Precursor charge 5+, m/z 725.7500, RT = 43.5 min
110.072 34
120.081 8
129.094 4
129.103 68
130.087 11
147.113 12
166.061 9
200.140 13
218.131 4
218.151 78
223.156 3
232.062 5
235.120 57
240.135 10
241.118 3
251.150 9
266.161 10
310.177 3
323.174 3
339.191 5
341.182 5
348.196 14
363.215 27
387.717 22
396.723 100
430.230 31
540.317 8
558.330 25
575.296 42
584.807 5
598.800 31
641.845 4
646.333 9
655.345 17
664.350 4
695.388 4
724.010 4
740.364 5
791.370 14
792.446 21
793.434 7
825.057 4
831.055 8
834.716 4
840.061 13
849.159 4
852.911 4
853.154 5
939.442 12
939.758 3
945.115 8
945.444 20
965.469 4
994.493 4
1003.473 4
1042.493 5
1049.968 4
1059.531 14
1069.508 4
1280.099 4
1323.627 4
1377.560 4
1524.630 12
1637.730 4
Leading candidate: KEEASSLNSLHLFSSSSNSHNNFISDPHKPDAK (90%)
Elemental formula: C155H238N46O55 | Error: -2.9 ppm | Share of listed intensity explained: 83% | Bonds covered: 12 of 32 | From protein: Zinc finger protein 644 (ZNF644, Q9H582) | Stretches of unproven order: K1-L10, F13-S19, H20-F23, S25-D26, P30-D31
Interpreted peaks: 110.072: Imm-H | 120.081: Imm-F | 129.103: y1-H2O | 130.087: y1-NH3 | 147.113: y1 | 200.140: y2-H2O | 218.151: y2 | 223.156: int(LH-CO) | 235.120: int(PH) | 240.135: b2-H2O | 241.118: b2-NH3 | 251.150: int(LH) | 266.161: int(HK) | 339.191: y6-H2O++ | 341.182: int(KPD) | 348.196: y6++ | 363.215: int(PHK) | 387.717: y7-H2O++ | 396.723: y7++ | 430.230: y4 | 540.317: y5-H2O | 558.330: y5 | 575.296: int(PHKPD) | 598.800: b11++ | 646.333: b12-H2O++ | 655.345: b12++ | 695.388: y6 | 792.446: y7 | 840.061: b23+++ | 945.115: b26+++ | 945.444: y17-H2O++ | 994.493: y9 | 1003.473: b19++ | 1042.493: b10-NH3 | 1059.531: b10

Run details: Species sampled: Homo sapiens. The peptides result from digestion with trypsin. Peptides were fragmented with HCD.